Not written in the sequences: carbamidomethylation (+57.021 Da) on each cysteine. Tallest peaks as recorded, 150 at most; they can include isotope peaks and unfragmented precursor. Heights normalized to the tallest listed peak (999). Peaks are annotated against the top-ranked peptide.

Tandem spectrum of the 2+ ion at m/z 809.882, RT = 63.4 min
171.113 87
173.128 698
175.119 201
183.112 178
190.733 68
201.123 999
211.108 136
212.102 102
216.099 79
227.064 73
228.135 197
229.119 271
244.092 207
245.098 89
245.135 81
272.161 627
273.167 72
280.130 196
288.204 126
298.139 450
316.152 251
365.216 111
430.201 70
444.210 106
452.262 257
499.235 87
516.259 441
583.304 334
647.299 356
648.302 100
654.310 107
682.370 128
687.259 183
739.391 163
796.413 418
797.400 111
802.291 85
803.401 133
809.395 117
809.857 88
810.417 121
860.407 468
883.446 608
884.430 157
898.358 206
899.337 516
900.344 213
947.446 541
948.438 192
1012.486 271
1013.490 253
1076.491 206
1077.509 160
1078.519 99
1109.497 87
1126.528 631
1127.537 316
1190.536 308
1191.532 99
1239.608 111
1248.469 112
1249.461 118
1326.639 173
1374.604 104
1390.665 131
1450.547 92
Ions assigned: y1 +R (175.119), y4 +PM[Oxidation]P (516.259), y5 +M (647.299), y7 +GV (803.401), y8 +G (860.407), y9 +S (947.446), y10 +E (1076.491), y11 +N (1190.536), y13 +SL (1390.665), b2 +EV (229.119), b3 +S (316.152), y4-CH4SO (452.262), y4-NH3 (499.235), y5-CH4SO (583.304), y6-CH4SO (682.370), y7-CH4SO (739.391), y8-CH4SO (796.413), y9-CH4SO (883.446), y10-CH4SO (1012.486), y11-CH4SO (1126.528), b2-H2O (211.108), b3-H2O (298.139), b6-H2O (654.310), a2 (201.123), SLNE internal (444.210), y5 M+1 (648.302), y10-CH4SO M+1 (1013.490), y11-CH4SO M+1 (1127.537), y11 M+1 (1191.532)
Peptide: EVSLNESGGVMPM[Oxidation]PR
Confidence: 0.99
Mods: oxidation on M13
Share of listed intensity explained: 59%
Bond coverage: 10 of 14
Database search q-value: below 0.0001
Precursor neutral mass: 1617.749 Da
Residues the ladder does not order: E1-V2, G9-V10, P12-P14

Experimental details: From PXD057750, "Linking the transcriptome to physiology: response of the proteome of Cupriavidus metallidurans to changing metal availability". Species of origin: Cupriavidus metallidurans CH34. Recorded for this sample: medium: Tris-buffered mineral salt medium with sodium gluconate. Proteolytic enzyme: trypsin. These are HCD spectra acquired on Orbitrap Exploris 480.